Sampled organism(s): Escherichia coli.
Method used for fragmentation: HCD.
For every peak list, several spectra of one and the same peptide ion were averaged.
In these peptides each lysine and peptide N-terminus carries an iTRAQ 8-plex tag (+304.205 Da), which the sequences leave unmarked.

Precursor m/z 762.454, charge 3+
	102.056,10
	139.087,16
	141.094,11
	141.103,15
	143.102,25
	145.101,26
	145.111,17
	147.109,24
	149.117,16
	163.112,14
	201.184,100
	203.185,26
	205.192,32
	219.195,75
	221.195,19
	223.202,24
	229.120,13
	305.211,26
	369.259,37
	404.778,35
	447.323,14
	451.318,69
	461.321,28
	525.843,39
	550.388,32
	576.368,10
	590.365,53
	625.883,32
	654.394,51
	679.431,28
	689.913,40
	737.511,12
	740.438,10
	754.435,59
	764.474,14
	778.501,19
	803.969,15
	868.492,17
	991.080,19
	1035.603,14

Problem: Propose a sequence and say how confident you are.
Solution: KALEEAGAEVEVK
ID confidence: secure

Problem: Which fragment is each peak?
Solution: 102.056: immonium E | 229.120: internal EV | 305.211: whole tag | 369.259: b(1)++ | 404.778: b(2)++ | 451.318: y(1)+ | 461.321: b(3)++ | 525.843: b(4)++ | 550.388: y(2)+ | 590.365: b(5)++ | 625.883: b(6)++ | 654.394: b(7)++ | 679.431: y(3)+ | 689.913: b(8)++ | 737.511: b(1)+ | 754.435: b(9)++ | 778.501: y(4)+ | 803.969: b(10)++ | 868.492: b(11)++ | 1035.603: y(7)+

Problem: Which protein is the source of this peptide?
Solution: Large ribosomal subunit protein bL12 (rplL, P0A7K2), residues 109 to 121.